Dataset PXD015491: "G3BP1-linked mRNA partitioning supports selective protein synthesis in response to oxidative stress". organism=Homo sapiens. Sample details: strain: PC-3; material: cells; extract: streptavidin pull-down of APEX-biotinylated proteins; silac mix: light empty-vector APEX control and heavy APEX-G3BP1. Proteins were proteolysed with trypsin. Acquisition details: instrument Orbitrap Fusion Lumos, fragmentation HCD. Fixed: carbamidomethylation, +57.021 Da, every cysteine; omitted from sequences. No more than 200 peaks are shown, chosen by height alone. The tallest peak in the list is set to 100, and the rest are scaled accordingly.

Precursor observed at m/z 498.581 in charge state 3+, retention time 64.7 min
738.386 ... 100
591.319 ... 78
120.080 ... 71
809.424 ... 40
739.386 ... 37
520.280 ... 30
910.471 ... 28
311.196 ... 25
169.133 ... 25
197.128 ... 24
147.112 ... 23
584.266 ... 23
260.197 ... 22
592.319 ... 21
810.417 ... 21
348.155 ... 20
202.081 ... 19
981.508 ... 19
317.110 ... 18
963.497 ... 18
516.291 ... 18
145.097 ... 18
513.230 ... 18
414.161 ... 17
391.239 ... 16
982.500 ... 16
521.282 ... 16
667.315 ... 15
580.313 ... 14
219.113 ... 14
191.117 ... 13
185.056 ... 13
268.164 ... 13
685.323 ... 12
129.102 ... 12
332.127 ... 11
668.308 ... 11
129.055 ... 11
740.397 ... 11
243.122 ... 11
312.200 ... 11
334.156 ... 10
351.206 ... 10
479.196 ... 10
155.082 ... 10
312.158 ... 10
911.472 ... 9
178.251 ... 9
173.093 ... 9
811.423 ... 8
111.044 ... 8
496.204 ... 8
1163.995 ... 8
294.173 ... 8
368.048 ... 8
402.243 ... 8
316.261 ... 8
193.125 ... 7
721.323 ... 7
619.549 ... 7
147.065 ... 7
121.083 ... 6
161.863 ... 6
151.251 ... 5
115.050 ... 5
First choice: SNDPVATAFAEMLK
ID confidence: 99%
Also possible: n/a
Modifications: none | Molecular formula: C65H104N16O22S | Monoisotopic mass: 1492.7232 Da | Share of listed intensity explained: 76% | Backbone bonds with an ion: 12 of 13 | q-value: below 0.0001 | Protein match: Tropomodulin-3 (TMOD3, Q9NYL9) | Protein's organism: Homo sapiens | Neutral mass: 1492.721 Da | Stretches of unproven order: S1-N2
Labelled peaks: [(147.112, "y1"), (260.197, "y2"), (391.239, "y3"), (520.280, "y4"), (591.319, "y5"), (738.386, "y6"), (809.424, "y7"), (910.471, "y8"), (981.508, "y9"), (202.081, "b2"), (317.110, "b3"), (414.161, "b4"), (513.230, "b5"), (584.266, "b6"), (685.323, "b7"), (129.102, "y1-H2O"), (963.497, "y9-H2O"), (580.313, "y11-H2O++"), (185.056, "b2-NH3"), (496.204, "b5-NH3"), (145.097, "int(AT-CO)"), (155.082, "int(AT-H2O)"), (169.133, "int(PV-CO)"), (173.093, "int(AT)"), (191.117, "int(AF-CO)"), (197.128, "int(PV)"), (219.113, "int(AF)"), (268.164, "int(PVA)"), (312.158, "int(DPV)"), (332.127, "int(AEM)"), (348.155, "int(FAE)"), (479.196, "int(FAEM)"), (120.080, "Imm-F"), (121.083, "Imm-F isotope"), (521.282, "y4 isotope"), (592.319, "y5 isotope"), (739.386, "y6 isotope"), (911.472, "y8 isotope")]